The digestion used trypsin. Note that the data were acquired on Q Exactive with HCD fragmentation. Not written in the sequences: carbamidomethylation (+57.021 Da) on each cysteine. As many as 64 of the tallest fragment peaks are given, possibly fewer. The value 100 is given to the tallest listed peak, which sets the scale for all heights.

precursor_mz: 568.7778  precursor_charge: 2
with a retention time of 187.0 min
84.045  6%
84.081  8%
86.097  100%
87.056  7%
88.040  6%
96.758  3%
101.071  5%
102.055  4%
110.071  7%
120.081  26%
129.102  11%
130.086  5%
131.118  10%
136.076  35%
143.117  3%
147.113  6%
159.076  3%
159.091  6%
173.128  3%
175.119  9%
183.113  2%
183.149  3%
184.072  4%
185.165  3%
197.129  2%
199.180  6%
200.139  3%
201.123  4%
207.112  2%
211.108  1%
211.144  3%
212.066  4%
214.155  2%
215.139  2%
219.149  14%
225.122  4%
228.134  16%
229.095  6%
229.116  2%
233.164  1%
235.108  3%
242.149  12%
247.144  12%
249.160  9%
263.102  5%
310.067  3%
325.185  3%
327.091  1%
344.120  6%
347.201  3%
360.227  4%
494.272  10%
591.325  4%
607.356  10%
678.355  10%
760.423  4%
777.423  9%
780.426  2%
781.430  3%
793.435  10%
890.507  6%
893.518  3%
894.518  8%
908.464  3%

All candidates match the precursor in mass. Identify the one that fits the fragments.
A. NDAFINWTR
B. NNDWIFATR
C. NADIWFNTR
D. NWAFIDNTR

B - NNDWIFATR.

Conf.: firm, 99%
Peak annotations:
86.097	L/I immonium
120.081	F immonium
607.356	y5
494.272	y4
793.435	y6
175.119	y1
87.056	a1
344.120	b3
88.040	D immonium
229.095	b2
159.091	W immonium
212.066	b2-NH3
908.464	y7
347.201	y3
327.091	b3-NH3